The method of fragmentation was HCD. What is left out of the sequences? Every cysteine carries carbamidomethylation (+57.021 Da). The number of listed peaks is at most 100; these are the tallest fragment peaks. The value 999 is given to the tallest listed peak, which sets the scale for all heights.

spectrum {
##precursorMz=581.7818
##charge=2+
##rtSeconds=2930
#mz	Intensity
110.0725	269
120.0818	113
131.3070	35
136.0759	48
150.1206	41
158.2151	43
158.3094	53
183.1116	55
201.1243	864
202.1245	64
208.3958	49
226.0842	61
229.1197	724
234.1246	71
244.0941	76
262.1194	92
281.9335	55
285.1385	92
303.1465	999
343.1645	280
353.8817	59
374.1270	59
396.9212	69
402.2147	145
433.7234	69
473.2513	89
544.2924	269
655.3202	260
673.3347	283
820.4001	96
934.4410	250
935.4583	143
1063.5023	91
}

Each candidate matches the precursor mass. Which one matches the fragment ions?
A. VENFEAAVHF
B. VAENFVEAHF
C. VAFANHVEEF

The answer is VENFEAAVHF, option A.

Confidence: confident, 99%
Annotated peaks:
y2	303.1465
a2	201.1243
b2	229.1197
y6	673.3347
b3	343.1645
immonium H	110.0725
y5	544.2924
y6-H2O	655.3202
y8	934.4410
y3	402.2147
immonium F	120.0818
y7	820.4001
y2-H2O	285.1385
int NF	262.1194
y9	1063.5023
y4	473.2513
int EN	244.0941
int NF-CO	234.1246
int EN-H2O	226.0842